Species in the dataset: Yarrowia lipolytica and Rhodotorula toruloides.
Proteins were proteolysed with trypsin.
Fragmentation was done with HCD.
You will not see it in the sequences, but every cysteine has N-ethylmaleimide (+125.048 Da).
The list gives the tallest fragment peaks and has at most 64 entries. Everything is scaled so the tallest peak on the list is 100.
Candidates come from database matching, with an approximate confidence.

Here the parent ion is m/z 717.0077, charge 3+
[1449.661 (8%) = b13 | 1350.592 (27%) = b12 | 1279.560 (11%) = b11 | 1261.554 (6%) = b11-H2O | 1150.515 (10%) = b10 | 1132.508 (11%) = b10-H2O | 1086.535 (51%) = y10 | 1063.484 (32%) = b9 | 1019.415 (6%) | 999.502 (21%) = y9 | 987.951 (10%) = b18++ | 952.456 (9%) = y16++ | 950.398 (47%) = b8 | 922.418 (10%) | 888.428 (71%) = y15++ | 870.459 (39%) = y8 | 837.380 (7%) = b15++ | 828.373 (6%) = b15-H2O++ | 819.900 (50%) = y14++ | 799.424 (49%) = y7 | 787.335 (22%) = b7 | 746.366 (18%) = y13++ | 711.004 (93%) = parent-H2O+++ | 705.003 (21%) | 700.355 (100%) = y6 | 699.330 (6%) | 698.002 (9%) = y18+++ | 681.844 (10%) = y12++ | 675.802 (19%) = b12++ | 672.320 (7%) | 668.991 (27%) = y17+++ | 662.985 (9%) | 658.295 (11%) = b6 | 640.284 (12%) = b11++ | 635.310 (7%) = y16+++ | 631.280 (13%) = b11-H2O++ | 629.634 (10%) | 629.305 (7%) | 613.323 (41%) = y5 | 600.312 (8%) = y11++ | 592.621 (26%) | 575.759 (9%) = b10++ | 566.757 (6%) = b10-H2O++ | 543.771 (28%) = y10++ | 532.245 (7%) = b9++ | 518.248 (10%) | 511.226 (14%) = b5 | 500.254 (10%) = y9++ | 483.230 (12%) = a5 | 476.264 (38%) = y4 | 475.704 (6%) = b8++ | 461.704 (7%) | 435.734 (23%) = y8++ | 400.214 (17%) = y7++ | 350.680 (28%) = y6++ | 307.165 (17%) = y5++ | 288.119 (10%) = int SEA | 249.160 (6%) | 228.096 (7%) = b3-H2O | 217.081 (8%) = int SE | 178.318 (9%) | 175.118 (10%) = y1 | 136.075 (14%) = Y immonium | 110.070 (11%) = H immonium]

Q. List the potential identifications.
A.
#1 GSTQHFEYISEAVSHGLMR (very strong, 99%)